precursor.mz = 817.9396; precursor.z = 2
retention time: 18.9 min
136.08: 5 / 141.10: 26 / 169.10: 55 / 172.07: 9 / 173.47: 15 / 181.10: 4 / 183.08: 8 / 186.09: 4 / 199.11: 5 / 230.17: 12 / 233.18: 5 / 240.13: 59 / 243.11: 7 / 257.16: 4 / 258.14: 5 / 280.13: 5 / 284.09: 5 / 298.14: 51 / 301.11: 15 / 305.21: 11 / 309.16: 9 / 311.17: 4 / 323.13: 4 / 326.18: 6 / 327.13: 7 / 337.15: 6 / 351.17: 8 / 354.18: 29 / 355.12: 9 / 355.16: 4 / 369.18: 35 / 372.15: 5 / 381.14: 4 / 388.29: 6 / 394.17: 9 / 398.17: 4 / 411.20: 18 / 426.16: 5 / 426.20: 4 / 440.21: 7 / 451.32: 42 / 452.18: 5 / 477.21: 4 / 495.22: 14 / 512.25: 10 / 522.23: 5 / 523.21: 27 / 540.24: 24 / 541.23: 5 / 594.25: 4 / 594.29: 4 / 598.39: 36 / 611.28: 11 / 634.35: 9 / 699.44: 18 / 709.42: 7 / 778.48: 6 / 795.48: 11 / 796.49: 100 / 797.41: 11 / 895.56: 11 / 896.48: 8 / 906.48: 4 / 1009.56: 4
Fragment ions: 451.32 (y1), 598.39 (y2), 699.44 (y3), 796.49 (y4), 895.56 (y5), 298.14 (b3), 369.18 (b4), 440.21 (b5), 611.28 (b7), 778.48 (y4-H2O), 183.08 (b2-H2O), 280.13 (b3-H2O), 351.17 (b4-H2O), 594.25 (b7-NH3), 240.13 (internal-APA), 243.11 (internal-ANG), 301.11 (internal-NGE), 311.17 (internal-APAA), 354.18 (internal-PAAN), 372.15 (internal-ANGE), 411.20 (internal-PAANG), 540.24 (internal-PAANGE), 305.21 (cleaved tag)
First choice: [Acetyl]-SAPAANGEVPTFK[iTRAQ8plex], 0.99
Molecular formula: C66[13C]7H115N18[15N]O23 | Mass error: +1.7 ppm | Cleavages seen: 9 of 12 | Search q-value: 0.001 | From protein: GTP-binding nuclear protein GSP1/CNR1 (GSP1, P32835) | Taxon: Saccharomyces cerevisiae | Observed mass: 1633.865 Da

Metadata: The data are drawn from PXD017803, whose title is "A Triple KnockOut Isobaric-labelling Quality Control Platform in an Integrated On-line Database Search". The material is from Saccharomyces cerevisiae. The enzyme used for digestion was trypsin. The peptide ions were fragmented by HCD.